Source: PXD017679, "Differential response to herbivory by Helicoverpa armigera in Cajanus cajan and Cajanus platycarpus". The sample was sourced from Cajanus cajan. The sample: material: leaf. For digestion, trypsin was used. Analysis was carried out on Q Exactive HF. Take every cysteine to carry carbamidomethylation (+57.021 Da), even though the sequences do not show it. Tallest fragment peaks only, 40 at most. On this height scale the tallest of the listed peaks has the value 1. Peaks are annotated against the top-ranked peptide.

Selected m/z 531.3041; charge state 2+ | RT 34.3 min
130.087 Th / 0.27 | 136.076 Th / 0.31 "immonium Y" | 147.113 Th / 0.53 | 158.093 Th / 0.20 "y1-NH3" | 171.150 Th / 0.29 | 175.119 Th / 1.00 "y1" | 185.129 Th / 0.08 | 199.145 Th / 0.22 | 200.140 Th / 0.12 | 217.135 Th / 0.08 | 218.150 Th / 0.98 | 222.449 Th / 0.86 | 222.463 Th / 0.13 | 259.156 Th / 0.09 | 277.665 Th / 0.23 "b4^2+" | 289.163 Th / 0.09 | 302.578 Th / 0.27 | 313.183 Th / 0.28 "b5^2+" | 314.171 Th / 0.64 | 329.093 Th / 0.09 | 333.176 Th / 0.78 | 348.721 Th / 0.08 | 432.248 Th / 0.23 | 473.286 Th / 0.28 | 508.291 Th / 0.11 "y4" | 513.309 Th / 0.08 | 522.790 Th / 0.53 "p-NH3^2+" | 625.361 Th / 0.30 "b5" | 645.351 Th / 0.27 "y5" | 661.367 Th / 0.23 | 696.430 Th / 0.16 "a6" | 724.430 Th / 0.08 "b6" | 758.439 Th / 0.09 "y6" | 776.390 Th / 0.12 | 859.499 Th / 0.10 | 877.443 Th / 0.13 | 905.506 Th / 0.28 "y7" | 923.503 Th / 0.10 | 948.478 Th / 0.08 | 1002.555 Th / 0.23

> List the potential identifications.
RFLHAVYR (confidence 99%)
Likely interfering peptide: LATDTSGLQR, charge 2, m/z 531.28; its peaks: 185.129 = b2 | 473.286 = y4 | 661.367 = y6 | 776.390 = y7 | 877.443 = y8 | 948.478 = y9